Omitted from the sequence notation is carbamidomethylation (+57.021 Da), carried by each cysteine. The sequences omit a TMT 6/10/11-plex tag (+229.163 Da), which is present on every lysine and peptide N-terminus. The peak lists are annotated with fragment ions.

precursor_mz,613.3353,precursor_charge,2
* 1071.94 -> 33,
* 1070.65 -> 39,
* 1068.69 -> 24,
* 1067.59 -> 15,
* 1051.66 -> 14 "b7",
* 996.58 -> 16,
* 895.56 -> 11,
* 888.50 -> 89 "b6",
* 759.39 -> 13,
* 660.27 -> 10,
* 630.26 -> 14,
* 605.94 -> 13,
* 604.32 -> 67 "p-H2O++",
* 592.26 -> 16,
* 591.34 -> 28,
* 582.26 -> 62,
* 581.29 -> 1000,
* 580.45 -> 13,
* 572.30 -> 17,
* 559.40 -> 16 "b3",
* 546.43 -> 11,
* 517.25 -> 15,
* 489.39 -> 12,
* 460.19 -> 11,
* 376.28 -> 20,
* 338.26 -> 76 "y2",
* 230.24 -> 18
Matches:
1. TQ[Deamidated]VTVEYR [0.90]
PTMs: deamidation on Q2 | Molecular formula: C51[13C]4H89N12[15N]O18 | Theoretical neutral mass: 1224.6553 Da | Error: +0.6 ppm | Bond coverage: 3 of 7 | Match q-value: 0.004 | From protein: S-adenosylmethionine synthase (PAPYR_3833, A0ABQ8UNS9)

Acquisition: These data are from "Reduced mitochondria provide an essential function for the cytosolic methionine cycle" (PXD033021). The material is from Paratrimastix pyriformis. The sample: material: cells; tmt channels: differential centrifugation subcellular fractions (LOPIT). The protease here was trypsin. Spectra were recorded on Orbitrap Fusion using CID fragmentation. MS2 resolution: low (0.5 m/z tolerance).